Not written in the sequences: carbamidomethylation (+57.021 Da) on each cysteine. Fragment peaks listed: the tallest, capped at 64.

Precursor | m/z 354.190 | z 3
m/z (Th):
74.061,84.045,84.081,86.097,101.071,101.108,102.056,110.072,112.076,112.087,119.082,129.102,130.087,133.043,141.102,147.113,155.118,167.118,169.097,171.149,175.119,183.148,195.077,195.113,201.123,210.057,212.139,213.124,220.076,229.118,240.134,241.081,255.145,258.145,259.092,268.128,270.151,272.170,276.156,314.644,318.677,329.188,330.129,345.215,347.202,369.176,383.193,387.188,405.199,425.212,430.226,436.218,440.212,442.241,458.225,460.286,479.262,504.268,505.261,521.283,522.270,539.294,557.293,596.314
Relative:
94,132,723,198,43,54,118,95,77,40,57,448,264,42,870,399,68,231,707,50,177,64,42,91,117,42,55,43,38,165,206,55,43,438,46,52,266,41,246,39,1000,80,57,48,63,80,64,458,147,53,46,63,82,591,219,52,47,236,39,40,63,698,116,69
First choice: KEEAVVEEK, very strong
Molecular formula: C45H77N11O18; Theoretical neutral mass: 1059.5448 Da; Taxon: Caenorhabditis elegans
Assignments: 74.061: y_1^2, 84.045: immonium E-H2O, 84.081: immonium K-NH3, 101.108: a_1, 102.056: immonium E, 129.102: y_1-H2O, 130.087: y_1-NH3, 147.113: y_1, 240.134: b_2-H2O, 258.145: b_2, 276.156: y_2, 330.129: internal EEA, 369.176: b_3-H2O, 387.188: b_3, 405.199: y_3, 440.212: b_4-H2O, 458.225: b_4, 504.268: y_4, 557.293: b_5

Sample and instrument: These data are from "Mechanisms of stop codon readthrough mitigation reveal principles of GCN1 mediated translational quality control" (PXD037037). Species in the dataset: Caenorhabditis elegans and Homo sapiens. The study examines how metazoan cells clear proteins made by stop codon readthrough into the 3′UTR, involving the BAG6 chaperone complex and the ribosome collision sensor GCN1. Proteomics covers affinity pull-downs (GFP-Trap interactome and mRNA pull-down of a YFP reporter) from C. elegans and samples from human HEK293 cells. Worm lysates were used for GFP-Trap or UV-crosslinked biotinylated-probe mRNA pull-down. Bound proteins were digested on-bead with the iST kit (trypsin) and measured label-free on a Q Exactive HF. Peptides were produced with trypsin as the protease. Fragmentation was carried out by HCD, with Q Exactive HF as the instrument.